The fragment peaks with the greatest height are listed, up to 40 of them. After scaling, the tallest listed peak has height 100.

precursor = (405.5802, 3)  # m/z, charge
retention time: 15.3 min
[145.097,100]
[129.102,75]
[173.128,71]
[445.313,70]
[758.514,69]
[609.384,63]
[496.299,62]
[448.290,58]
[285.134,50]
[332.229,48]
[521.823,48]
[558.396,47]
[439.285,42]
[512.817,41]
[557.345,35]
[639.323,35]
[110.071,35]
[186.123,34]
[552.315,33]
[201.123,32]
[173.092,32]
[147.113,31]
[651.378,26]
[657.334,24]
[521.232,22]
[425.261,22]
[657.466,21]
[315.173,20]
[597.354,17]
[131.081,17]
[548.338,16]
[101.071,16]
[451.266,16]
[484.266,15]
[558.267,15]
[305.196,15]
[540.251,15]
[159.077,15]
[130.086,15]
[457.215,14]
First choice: TAFHTVILGKK
Confidence: firm, 99%
Mods: none | Monoisotopic mass: 1213.7183 Da | Error: +0.4 ppm | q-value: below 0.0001 | From protein: MnmC-like methyltransferase domain-containing protein (Amuc_0693, B2UPZ5) | Position in protein: 205-215 | Order taken from the database: G9-K10
Identified fragments: immonium H 110.071; y1-H2O 129.102; y1-NH3 130.086; a2 145.097; y1 147.113; b2 173.092; int(TV-CO) 173.128; int(GK) 186.123; int(TV) 201.123; int(FH) 285.134; y3 332.229; y8-H2O 2+ 439.285; y4 445.313; y8 2+ 448.290; int(HTVI) 451.266; b4 457.215; y9-H2O 2+ 512.817; y9 2+ 521.823; b5-H2O 540.251; y10-H2O 2+ 548.338; y10 2+ 557.345; b5 558.267; y5 558.396; b6-H2O 639.323; b6 657.334; y6 657.466; y7 758.514

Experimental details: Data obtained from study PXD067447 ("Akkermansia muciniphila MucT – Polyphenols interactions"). Source organism: Akkermansia muciniphila ATCC BAA-835. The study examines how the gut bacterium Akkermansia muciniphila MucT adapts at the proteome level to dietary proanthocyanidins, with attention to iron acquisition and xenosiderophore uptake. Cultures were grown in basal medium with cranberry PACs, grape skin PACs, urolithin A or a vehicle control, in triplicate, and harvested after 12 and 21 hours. Conditions of this sample: strain: MucT (ATCC BAA-835); material: cells; medium: basal medium; treatment: vehicle control; time: 21 h. The peptides result from digestion with trypsin. Mass spectrometer Orbitrap Exploris 480, fragmentation HCD.